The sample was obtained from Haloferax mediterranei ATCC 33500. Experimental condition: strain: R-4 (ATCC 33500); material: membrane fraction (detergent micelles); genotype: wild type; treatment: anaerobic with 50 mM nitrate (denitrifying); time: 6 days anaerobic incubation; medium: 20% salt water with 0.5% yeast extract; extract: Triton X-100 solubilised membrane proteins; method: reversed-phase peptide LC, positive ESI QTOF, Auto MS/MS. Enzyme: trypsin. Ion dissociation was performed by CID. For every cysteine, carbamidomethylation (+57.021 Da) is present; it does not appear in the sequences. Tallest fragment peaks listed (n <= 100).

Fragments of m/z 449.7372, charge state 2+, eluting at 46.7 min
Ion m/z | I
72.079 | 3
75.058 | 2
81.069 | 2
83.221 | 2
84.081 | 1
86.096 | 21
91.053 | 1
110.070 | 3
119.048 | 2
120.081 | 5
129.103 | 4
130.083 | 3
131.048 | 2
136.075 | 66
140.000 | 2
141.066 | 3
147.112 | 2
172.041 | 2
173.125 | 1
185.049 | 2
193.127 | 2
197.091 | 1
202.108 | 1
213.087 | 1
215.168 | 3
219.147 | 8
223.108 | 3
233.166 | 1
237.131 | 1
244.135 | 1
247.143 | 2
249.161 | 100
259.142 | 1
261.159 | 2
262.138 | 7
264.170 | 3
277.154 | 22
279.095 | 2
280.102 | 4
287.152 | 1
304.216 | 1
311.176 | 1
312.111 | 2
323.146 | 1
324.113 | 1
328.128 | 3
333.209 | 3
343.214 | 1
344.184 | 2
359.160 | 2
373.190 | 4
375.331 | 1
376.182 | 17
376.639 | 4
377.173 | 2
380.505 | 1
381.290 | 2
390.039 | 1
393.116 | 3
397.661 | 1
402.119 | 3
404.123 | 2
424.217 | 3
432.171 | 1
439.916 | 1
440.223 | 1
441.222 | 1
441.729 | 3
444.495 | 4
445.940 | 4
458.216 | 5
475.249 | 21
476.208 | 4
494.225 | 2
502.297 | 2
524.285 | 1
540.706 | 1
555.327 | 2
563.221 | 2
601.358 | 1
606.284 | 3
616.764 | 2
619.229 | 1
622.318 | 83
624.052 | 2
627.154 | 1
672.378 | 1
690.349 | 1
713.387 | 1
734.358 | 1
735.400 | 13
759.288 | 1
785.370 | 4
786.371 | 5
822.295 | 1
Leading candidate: YLFVNDK (high)
Chemical formula: C43H63N9O12 | Monoisotopic mass: 897.4596 Da | Precursor error: +0.3 ppm | Share of listed intensity explained: 72% | From protein: Nitrous-oxide reductase (nosZ, I3R9L6) | Residues: 183-189 | Species: Haloferax mediterranei | Stretches of unproven order: none
Peak identities:
a2+ 249.161
y5+ 622.318
immonium Y 136.075
b2+ 277.154
y4+ 475.249
immonium L/I 86.096
y3+ 376.182
y6+ 735.400
int(FV-CO) 219.147
y2+ 262.138
immonium F 120.081
y1-H2O+ 129.103
int(FVND) 476.208
b3+ 424.217
immonium V 72.079
int(FV) 247.143
int(LF) 261.159
y1+ 147.112
parent-NH3++ 441.222
int(LF-CO) 233.166
b2-H2O+ 259.142
immonium K-NH3 84.081